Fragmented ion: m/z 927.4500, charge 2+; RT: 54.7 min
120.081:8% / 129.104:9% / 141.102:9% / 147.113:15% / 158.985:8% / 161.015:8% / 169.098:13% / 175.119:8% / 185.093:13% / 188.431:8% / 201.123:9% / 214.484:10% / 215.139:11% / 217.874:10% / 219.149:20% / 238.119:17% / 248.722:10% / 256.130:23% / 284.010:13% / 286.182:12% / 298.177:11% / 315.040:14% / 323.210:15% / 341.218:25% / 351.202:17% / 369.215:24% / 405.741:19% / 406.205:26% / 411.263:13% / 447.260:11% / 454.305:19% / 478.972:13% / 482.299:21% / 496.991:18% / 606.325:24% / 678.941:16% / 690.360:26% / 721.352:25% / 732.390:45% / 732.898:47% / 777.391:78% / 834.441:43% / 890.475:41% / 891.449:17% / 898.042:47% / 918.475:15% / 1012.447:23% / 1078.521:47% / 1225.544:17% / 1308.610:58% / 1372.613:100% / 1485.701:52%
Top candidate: APSIIFM[Oxidation]DEIDSIGSSR
Match probability: 90%
PTMs: oxidation on M7; Theoretical neutral mass: 1852.8877 Da; Mass error: -1.2 ppm; Bonds covered: 11 of 16; Protein: 26S proteasome regulatory subunit 8 (PSMC5, P62195); Protein positions: 242-258; Neutral mass: 1852.885 Da; Order not shown by the fragments: A1-P2, D8-E9, S12-I13, G14-S16
Fragment ions: 1372.613 y12, 1308.610 y12-CH4SO, 1485.701 y13, 1078.521 y10, 834.441 y8, 406.205 y4, 341.218 a4, 721.352 y7, 606.325 y6, 369.215 b4, 256.130 b3, 482.299 b5, 454.305 a5, 351.202 b4-H2O, 1225.544 y11, 238.119 b3-H2O, 411.263 internal PSII, 169.098 b2, 298.177 internal PSI, 141.102 a2, 175.119 y1, 120.081 imm. F

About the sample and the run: Taxon: Homo sapiens. Peptides were fragmented with HCD.